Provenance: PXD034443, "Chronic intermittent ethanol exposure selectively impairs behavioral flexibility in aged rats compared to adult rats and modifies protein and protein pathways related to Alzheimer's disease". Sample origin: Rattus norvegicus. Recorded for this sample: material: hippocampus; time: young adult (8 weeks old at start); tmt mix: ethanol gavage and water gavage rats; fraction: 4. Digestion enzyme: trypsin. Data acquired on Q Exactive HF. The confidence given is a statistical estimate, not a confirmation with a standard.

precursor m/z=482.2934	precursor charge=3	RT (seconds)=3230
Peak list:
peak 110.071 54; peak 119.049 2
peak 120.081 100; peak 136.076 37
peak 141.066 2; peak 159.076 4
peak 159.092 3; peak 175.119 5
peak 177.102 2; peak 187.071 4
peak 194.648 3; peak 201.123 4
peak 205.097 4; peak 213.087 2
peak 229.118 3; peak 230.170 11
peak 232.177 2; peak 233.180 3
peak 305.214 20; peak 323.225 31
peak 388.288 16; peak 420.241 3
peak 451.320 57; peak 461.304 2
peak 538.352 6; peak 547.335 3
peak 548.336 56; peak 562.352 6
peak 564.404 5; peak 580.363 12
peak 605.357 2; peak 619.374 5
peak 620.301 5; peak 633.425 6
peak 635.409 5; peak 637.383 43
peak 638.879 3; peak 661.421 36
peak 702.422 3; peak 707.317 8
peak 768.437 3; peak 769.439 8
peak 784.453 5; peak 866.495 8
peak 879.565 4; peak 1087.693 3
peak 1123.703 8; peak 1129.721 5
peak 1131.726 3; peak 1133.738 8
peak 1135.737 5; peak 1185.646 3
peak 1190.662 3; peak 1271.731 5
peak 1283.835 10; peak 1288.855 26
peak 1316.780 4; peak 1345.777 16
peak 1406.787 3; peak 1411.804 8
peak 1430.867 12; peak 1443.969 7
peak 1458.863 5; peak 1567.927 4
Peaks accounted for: y1 +K[TMTpro] = 451.320, y2 +E = 580.363, y3 +G = 637.383, y4 +F = 784.453, b2 +K[TMTpro]D = 548.336, b3 +L = 661.421, y2-H2O = 562.352, y3-H2O = 619.374, a3 = 633.425, int GE-CO = 159.076, int FG-CO = 177.102, int GE = 187.071, int DL-CO = 201.123, int FG = 205.097, int DL = 229.118, immonium F = 120.081, tag ion = 305.214
First choice: K[TMTpro]DLFGEK[TMTpro] (confidence 80%); alternatively something unlisted (confidence 20%)